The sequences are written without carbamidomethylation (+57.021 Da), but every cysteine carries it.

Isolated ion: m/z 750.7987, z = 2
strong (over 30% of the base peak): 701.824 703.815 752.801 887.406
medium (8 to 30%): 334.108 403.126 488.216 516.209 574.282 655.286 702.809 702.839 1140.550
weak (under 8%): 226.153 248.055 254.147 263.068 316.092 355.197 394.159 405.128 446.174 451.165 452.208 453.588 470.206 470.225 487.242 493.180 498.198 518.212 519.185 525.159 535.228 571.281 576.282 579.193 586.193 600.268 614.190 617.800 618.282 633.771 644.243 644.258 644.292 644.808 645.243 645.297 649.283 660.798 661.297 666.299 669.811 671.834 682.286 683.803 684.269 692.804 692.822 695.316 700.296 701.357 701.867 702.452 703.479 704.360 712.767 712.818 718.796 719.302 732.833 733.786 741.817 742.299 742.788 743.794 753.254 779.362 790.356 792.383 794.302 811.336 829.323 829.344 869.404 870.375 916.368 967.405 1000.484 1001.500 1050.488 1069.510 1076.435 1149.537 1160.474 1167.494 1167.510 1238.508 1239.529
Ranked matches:
- DM[+15.9949]AS[+79.9663]LPSESNEPK	almost certain
Modified residues: oxidation on M2 and phosphorylation on S4
Calculated mass: 1499.5851 Da
Error: -1.5 ppm
Share of listed intensity explained: 47%
Protein match: SEC23-interacting protein (SEC23IP, Q9Y6Y8)
Location: 734-746
Species: Homo sapiens
Observed mass: 1499.583 Da
Fragment annotation: 226.15 -> y2-H2O | 263.07 -> b2 | 316.09 -> b3-H2O | 334.11 -> b3 | 355.20 -> y3-H2O | 403.13 -> b4-H3PO4 | 470.23 -> y4-NH3 | 487.24 -> y4 | 516.21 -> b5-H3PO4 | 574.28 -> y5 | 586.19 -> a5 | 614.19 -> b5 | 644.29 -> y12-H3PO4++ | 684.27 -> y12-H2O++ | 700.30 -> b7-H3PO4 | 701.82 -> precursor-H3PO4++ | 718.80 -> precursor-CH4SO++ | 742.30 -> precursor-NH3++ | 790.36 -> y7 | 829.34 -> b8-H3PO4 | 869.40 -> y8-H2O | 870.38 -> y8-NH3 | 887.41 -> y8 | 916.37 -> b9-H3PO4 | 1000.48 -> y9 | 1069.51 -> y10-H3PO4 | 1140.55 -> y11-H3PO4 | 1167.49 -> y10 | 1238.51 -> y11

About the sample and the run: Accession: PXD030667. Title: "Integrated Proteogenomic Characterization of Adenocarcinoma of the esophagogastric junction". The sample was obtained from Homo sapiens. The proteins had been digested by trypsin. MS used: autoflex.